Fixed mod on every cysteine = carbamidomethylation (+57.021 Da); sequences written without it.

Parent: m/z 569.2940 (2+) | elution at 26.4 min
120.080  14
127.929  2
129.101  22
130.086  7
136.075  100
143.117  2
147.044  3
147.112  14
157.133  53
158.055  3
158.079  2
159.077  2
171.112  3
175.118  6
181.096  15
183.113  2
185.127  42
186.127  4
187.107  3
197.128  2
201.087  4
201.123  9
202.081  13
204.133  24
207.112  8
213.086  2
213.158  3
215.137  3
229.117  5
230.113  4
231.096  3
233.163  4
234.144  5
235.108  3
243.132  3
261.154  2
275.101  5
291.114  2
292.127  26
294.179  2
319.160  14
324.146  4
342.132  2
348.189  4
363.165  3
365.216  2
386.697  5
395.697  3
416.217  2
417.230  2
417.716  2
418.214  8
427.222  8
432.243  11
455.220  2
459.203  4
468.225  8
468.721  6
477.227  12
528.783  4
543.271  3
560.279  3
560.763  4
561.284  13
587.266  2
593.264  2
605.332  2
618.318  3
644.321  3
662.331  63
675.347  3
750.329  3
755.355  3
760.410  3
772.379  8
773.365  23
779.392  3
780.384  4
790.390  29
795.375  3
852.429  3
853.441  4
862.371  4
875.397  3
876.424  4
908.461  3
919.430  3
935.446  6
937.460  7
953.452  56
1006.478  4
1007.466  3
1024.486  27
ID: LAYQTELDGK
P(correct): 99%
Formula: C50H80N12O18
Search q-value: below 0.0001
Protein match: Uncharacterized protein F07F6.4 (F07F6.4, Q09531)
Position in protein: 255-264
Observed mass: 1136.573 Da
Identified fragments: 129.101 y1-H2O, 130.086 y1-NH3, 136.075 imm Y, 147.112 y1, 157.133 a2, 185.127 b2, 187.107 y2-NH3, 201.123 LD-CO internal, 204.133 y2, 207.112 AY-CO internal, 213.086 TE-H2O internal, 215.137 EL-CO internal, 229.117 LD internal, 230.113 QT internal, 231.096 TE internal, 235.108 AY internal, 243.132 EL internal, 292.127 YQ internal, 319.160 y3, 348.189 b3, 363.165 AYQ internal, 386.697 y7-H2O 2+, 395.697 y7 2+, 432.243 y4, 459.203 TELD internal, 468.225 y8-H2O 2+, 468.721 y8-NH3 2+, 477.227 y8 2+, 543.271 y5-H2O, 560.279 prec-H2O 2+, 561.284 y5, 644.321 y6-H2O, 662.331 y6, 772.379 y7-H2O, 773.365 y7-NH3, 790.390 y7, 935.446 y8-H2O, 953.452 y8, 1006.478 y9-H2O, 1007.466 y9-NH3, 1024.486 y9

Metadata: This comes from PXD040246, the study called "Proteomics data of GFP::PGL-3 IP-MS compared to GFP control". Sample species: Caenorhabditis elegans. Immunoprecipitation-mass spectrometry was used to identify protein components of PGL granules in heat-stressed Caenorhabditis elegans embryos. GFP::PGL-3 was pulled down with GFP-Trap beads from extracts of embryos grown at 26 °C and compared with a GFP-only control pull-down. Sample details: material: embryos; treatment: heat stress (26 °C); extract: GFP-Trap immunoprecipitation. Proteolytic enzyme: trypsin. MS2 spectra: HCD, acquired on Orbitrap Exploris 480.